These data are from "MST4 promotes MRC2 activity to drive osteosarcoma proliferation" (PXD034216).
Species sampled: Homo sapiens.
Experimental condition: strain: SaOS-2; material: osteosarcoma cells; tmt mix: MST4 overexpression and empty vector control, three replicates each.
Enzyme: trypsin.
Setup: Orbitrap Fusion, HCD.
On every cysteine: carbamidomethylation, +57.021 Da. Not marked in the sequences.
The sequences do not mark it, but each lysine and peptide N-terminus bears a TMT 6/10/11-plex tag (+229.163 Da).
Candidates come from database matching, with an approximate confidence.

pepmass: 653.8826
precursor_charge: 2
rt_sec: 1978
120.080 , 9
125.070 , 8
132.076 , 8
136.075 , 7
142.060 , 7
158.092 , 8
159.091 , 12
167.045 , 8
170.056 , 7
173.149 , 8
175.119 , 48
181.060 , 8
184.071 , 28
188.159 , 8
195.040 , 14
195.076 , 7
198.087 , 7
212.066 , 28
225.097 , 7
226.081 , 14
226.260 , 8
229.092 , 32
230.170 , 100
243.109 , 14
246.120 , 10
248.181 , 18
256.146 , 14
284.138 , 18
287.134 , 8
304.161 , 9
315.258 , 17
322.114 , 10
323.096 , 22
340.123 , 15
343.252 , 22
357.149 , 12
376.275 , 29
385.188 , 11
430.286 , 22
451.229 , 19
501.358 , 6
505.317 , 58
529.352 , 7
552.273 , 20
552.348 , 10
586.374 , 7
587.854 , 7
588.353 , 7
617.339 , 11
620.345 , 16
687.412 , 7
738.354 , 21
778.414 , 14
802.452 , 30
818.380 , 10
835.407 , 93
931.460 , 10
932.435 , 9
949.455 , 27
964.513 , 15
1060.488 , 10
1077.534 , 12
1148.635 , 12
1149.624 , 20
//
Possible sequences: {"LSVGTN(deam)EK": "near certain, 99%"}
Elemental formula: C51[13C]8H101N11[15N]2O19 | Monoisotopic mass: 1305.7546 Da | Mass error: -3.0 ppm | Explained intensity: 31% | Cleavages seen: 7 of 7 | Protein match: Replication factor C subunit 5 (RFC5, P40937) | Protein positions: 312-319 | Taxon: Homo sapiens | Precursor neutral mass: 1305.751 Da | Residues whose order the peaks leave open: none
Ion assignments: 230.170 is tag ion, 505.317 is y2, 802.452 is b6, 376.275 is y1, 430.286 is b2, 343.252 is b1, 315.258 is a1, 620.345 is y3, 964.513 is y7, 778.414 is y5, 529.352 is b3, 586.374 is b4, 501.358 is a3